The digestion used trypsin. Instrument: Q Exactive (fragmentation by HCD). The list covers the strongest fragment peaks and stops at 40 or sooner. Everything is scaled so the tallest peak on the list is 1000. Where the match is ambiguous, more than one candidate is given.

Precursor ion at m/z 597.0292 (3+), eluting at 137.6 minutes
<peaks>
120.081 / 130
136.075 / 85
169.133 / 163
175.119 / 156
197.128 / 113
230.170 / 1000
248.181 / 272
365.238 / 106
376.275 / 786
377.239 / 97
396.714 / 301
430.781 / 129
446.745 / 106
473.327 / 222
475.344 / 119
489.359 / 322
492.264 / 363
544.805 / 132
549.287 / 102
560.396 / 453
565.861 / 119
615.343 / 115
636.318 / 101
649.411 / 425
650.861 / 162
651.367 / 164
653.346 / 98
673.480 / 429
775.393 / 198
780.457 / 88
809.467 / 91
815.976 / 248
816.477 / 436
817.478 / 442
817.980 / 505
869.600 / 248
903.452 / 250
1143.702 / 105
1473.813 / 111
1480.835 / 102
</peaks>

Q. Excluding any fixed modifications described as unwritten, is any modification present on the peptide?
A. Yes. The peptide carries the following: a TMT 6/10/11-plex tag on the N-terminus and a TMT 6/10/11-plex tag on K12.

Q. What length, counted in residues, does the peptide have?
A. 12 residues in total.

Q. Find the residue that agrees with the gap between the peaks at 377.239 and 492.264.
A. The residue matching the gap of 115.025 is aspartate (D), residue mass 115.027.

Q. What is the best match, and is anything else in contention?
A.
  (+229.16)-FDGSRQPVLAIK(+229.16) (0.99)

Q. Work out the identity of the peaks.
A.
mz,ion
376.275,y1 +K(+229.16)
489.359,y2 +I
560.396,y3 +A
673.480,y4 +L
869.600,y6 +PV
649.411,y10++
377.239,b1 +(+229.16)-F
492.264,b2 +D
549.287,b3 +G
636.318,b4 +S
396.714,b5++ +R
615.343,b9++
650.861,b10++ +A
775.393,b5-NH3
903.452,b6-NH3
169.133,internal-PV-CO
197.128,internal-PV
120.081,immonium F
230.170,tag ion
651.367,b10++ M+1

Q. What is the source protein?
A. Replication protein A 70 kDa DNA-binding subunit (RPA1, P27694), residues 368 to 379.

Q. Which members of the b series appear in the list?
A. b1, b2, b3, b4, b5, b9 and b10.

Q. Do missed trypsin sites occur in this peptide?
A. 1 (after R5).

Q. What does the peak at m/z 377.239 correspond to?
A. At m/z 377.239 the ion is b1, which denotes the first residue (F), charge 1+.